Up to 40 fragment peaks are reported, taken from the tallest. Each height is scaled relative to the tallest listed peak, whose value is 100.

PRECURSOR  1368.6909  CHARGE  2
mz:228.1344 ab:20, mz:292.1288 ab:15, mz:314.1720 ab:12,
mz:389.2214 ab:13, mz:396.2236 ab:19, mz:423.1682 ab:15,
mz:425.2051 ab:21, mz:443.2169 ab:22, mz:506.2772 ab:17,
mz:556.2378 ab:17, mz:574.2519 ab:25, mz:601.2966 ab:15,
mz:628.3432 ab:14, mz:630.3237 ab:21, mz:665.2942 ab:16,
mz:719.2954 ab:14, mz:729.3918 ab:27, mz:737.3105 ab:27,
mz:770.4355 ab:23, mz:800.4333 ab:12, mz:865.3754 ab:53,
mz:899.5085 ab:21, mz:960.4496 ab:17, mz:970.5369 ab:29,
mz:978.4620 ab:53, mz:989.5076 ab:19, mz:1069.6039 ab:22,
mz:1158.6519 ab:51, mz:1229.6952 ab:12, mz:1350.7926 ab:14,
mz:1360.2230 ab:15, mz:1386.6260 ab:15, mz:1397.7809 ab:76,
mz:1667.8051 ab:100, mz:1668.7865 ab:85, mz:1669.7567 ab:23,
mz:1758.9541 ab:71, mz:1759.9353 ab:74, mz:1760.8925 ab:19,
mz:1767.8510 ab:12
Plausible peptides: {"AGVLPVAQYAVPIAGTDVTYEDLSMR": "low, 60%", "something else": "low, 40%"}
Peaks accounted for:
506.2772	y4
1386.6260	y12
1667.8051	y15
228.1344	b3
899.5085	b9
970.5369	b10
1069.6039	b11
1350.7926	b14
396.2236	int. PVAQ
630.3237	int. PVAQYA

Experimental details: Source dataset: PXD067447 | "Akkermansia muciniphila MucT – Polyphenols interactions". Species: Akkermansia muciniphila ATCC BAA-835. The sample: strain: MucT (ATCC BAA-835); material: cells; medium: basal medium; treatment: vehicle control; time: 12 h. The proteins underwent trypsin digestion. The spectra come from Orbitrap Exploris 480, and fragmentation was by HCD.